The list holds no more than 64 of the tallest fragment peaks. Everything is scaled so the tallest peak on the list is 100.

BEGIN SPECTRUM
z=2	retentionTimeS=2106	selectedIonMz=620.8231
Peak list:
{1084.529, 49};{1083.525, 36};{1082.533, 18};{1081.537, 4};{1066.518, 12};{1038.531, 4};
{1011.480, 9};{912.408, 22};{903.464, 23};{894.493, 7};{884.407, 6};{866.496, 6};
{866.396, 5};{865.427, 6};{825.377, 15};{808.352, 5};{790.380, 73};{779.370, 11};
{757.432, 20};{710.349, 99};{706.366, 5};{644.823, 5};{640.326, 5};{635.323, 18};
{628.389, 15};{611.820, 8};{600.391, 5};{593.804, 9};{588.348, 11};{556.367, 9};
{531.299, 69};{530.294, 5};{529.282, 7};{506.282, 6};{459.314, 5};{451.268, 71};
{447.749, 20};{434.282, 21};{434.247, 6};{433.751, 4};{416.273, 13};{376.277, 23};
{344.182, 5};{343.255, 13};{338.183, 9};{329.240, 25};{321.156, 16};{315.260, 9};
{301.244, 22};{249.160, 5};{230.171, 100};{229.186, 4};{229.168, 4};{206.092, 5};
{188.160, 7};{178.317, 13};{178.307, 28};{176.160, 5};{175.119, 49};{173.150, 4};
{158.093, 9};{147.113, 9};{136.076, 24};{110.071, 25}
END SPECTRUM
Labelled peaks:
- 175.119: y1
- 338.183: y2
- 451.268: y3
- 710.349: y6
- 825.377: y7
- 912.408: y8
- 329.240: b1
- 416.273: b2
- 531.299: b3
- 790.380: b6
- 903.464: b7
- 158.093: y1-NH3
- 321.156: y2-NH3
- 808.352: y7-NH3
- 301.244: a1
- 611.820: prec-H2O++
- 136.076: Imm-Y
- 230.171: whole tag
Putative peptide: (tmt)-VSN(deam)GSDLYR
How sure: very high, 99%
Mods: a TMT 6/10/11-plex tag on the N-terminus and deamidation on N3
Intensity explained: 56%
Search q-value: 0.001
Residues the ladder does not order: G4-D6

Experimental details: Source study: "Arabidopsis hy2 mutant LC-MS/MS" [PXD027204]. Sampled organism(s): Arabidopsis thaliana. Sample details: strain: Col-4; material: seedlings; genotype: wild type; medium: half-strength Murashige and Skoog, 1% sucrose, agar; fraction: 5. The digestion used trypsin. Setup: Orbitrap Fusion Lumos, HCD.